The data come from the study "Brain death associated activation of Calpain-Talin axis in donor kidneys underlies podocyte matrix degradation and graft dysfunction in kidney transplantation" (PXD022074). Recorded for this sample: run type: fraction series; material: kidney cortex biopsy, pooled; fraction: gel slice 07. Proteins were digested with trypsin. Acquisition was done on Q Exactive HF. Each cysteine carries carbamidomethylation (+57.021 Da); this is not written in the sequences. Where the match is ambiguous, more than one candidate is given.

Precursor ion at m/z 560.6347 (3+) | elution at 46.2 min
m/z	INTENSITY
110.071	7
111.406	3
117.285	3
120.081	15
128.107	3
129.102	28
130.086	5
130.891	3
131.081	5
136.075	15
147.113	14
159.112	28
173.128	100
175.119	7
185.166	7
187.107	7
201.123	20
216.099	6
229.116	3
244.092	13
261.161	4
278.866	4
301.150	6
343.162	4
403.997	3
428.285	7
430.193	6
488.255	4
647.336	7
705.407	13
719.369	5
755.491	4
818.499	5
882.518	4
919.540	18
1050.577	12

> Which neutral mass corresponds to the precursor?
First m/z − 1.00728, then × 3: 1678.882 Da.

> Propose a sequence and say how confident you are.
SLSVNEMTLSTLKEK (very high, 99%)

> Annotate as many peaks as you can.
173.128 a2 | 159.112 internal SV-CO | 129.102 y1-H2O | 201.123 b2 | 919.540 y8 | 147.113 y1 | 244.092 internal NE | 705.407 y6 | 1050.577 y9 | 647.336 y11^2 | 187.107 internal SV | 216.099 internal NE-CO | 430.193 internal SVNE | 301.150 internal SVN | 130.086 y1-NH3 | 818.499 y7 | 343.162 internal VNE

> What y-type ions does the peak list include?
y1, y6, y7, y8, y9 and y11.

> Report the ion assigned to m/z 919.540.
It is y8 at m/z 919.540: the last 8 residues (TLSTLKEK), charge 1+.

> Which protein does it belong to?
Dihydropyrimidine dehydrogenase [NADP(+)] (DPYD, Q12882), residues 260 to 274.

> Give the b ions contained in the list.
b2.